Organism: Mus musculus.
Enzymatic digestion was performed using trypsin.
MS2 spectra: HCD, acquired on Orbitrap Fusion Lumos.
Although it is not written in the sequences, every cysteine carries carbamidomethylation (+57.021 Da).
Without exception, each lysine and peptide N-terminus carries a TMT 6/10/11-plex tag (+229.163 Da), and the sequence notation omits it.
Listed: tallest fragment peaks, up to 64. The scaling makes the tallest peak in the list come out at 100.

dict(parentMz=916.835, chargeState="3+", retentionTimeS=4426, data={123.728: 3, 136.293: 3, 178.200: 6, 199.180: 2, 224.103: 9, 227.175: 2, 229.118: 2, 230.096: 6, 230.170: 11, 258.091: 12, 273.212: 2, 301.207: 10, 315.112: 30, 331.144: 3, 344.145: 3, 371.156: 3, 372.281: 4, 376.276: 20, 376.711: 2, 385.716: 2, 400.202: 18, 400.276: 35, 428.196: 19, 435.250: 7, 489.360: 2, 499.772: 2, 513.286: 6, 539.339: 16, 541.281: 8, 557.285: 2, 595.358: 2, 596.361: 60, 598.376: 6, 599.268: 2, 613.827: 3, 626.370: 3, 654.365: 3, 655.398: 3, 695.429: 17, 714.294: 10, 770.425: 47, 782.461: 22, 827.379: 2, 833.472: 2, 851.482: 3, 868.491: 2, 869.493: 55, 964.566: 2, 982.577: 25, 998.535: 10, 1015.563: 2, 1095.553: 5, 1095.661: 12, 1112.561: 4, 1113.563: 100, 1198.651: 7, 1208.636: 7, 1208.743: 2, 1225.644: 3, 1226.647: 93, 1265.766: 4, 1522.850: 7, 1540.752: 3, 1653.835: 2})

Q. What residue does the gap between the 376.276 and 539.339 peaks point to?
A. The residue mass of tyrosine (Y) is 163.063, which matches the gap of 163.063.

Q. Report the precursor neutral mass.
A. Subtract 1.00728 from the m/z and multiply the result by 3: 2747.483 Da.

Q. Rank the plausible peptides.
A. AVPTGDVEDLPCGLLLSSVGYK
Confidence: confident
Next best: n/a

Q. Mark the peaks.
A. 1113.563 [b9]; 1226.647 [b10]; 596.361 [y3]; 869.493 [b7]; 770.425 [b6]; 400.276 [b2]; 315.112 [internal PCG]; 982.577 [y7]; 782.461 [y5]; 376.276 [y1]; 428.196 [internal LPCG]; 695.429 [y4]; 539.339 [y2]; 1095.661 [y8]; 258.091 [internal PC]; 230.170 [tag ion]; 998.535 [b8]; 301.207 [b1]; 541.281 [internal PCGLL]; 1522.850 [y12]; 1198.651 [a10]; 1208.636 [b10-H2O]; 435.250 [y6(2+)]; 598.376 [b4]; 230.096 [internal PC-CO]; 1095.553 [b9-H2O]; 372.281 [a2]; 1265.766 [y10]; 1540.752 [b13]; 655.398 [b5]; 331.144 [internal CGL]; 371.156 [internal PTGD]; 344.145 [internal DVE]; 654.365 [internal PCGLLL]; 851.482 [b7-H2O]; 1208.743 [y9]; 227.175 [internal LL]; 1653.835 [b14]; 599.268 [internal PTGDVE]; 199.180 [internal LL-CO]; 273.212 [a1]; 229.118 [internal VE]; 964.566 [y7-H2O]